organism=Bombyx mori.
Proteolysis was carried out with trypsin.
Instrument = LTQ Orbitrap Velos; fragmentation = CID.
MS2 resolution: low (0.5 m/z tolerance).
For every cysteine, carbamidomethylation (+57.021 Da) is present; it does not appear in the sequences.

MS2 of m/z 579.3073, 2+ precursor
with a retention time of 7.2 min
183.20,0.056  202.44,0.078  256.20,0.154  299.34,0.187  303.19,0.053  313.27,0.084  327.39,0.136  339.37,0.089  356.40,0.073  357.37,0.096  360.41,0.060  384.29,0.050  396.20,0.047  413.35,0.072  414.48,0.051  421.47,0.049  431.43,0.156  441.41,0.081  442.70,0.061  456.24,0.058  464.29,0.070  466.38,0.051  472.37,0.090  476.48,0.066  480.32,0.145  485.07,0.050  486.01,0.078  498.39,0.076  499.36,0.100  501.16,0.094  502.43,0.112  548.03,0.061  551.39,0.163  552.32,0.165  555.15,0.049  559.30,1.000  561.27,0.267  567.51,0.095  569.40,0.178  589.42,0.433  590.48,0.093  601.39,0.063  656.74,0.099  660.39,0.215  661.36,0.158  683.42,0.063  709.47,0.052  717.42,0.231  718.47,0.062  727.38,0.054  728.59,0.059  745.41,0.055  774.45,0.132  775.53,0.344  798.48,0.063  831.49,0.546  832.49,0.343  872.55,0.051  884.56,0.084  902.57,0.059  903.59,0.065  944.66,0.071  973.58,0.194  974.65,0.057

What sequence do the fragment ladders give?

The uncharged mass of the precursor at m/z 579.3073 (2+) is 1156.600 Da.

y series, C-terminal end first, starting from the mass of water plus a proton (19.018):
y? 303.19: +284.17 = maybe F + H, or H + M(+15.99), or K/Q + R; order not shown
y? 360.41: +57.22 = G
y? 431.43: +71.02 = A
y? 502.43: +71.00 = A
y? 589.42: +86.99 = S
y? 660.39: +70.97 = A
y? 717.42: +57.03 = G
y? 774.45: +57.03 = G
y? 831.49: +57.04 = G
y? 902.57: +71.08 = A
y? 973.58: +71.01 = A
What remains between the final y ion and the whole peptide (MH+)? 184.03 = maybe A + L/I, or P + S; order not shown

b series, N-terminal end first, starting from the mass of a proton (1.007):
b? 256.20: +255.19 = maybe R + V; order not shown
b? 327.39: +71.19 = A
b? 384.29: +56.90 = G
b? 441.41: +57.12 = G
b? 498.39: +56.98 = G
b? 569.40: +71.01 = A
b? 727.38: +157.98 = maybe A + S, or G + T; order not shown
b? 798.48: +71.10 = A

So far the sequence reads [gap 184.03]AAGGGASAAG[gap 284.17], with masses in place of the unread parts.

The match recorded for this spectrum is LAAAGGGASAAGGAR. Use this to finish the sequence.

184.03: LA, 184.121 by calculation
284.17: GAR, 284.160 by calculation
Calculated mass 1156.595 Da; observed 1156.600 Da.

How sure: 0.99
Peak identities: 256.20: b3, 299.34: a4, 303.19: y3, 327.39: b4, 356.40: a5, 360.41: y4, 384.29: b5, 431.43: y5, 441.41: b6, 480.32: b7-H2O, 498.39: b7, 502.43: y6, 551.39: b8-H2O, 569.40: b8, 589.42: y7, 590.48: y7 iso1, 660.39: y8, 709.47: b10-H2O, 717.42: y9, 718.47: y9 iso1, 727.38: b10, 774.45: y10, 798.48: b11, 831.49: y11, 832.49: y11 iso1, 884.56: y12-H2O or a13, 902.57: y12, 973.58: y13, 974.65: y13 iso1